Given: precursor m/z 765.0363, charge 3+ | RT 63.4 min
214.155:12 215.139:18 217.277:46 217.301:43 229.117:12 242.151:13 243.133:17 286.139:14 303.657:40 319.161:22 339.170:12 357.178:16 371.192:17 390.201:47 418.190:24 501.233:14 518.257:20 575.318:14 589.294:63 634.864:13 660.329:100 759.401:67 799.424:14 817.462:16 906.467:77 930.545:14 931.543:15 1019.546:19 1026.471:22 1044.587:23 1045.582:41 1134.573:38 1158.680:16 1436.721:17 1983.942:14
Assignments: a3 = 214.155, int ID = 229.117, b3 = 242.151, int GID = 286.139, y3 = 319.161, b4-H2O = 339.170, b4 = 357.178, y8-H2O^2+ = 371.192, y4 = 390.201, int SSKD = 418.190, y5-NH3 = 501.233, y5 = 518.257, y6 = 589.294, y7 = 660.329, y8 = 759.401, y9 = 906.467, y10 = 1019.546, y20^2+ = 1026.471, y11 = 1134.573, y14 = 1436.721
Candidates, best first: {"AGIDNGDDVSSKDIFVAAQAGDK": 0.99}
Calculated mass: 2292.0870 Da | Matched intensity: 65% | Backbone bonds with an ion: 12 of 22 | Residues the ladder does not order: A1-I3, N5-V9, S10-K12, G21-K23

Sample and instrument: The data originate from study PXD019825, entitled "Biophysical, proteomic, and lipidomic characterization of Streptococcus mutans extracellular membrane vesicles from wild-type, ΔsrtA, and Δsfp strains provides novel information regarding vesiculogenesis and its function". The material is from Streptococcus mutans serotype C. Sample conditions: material: cytoplasmic membrane; medium: Terleckyj defined medium; genotype: wild type. Protein digestion was performed with trypsin. Tandem mass spectra were obtained on Q Exactive HF.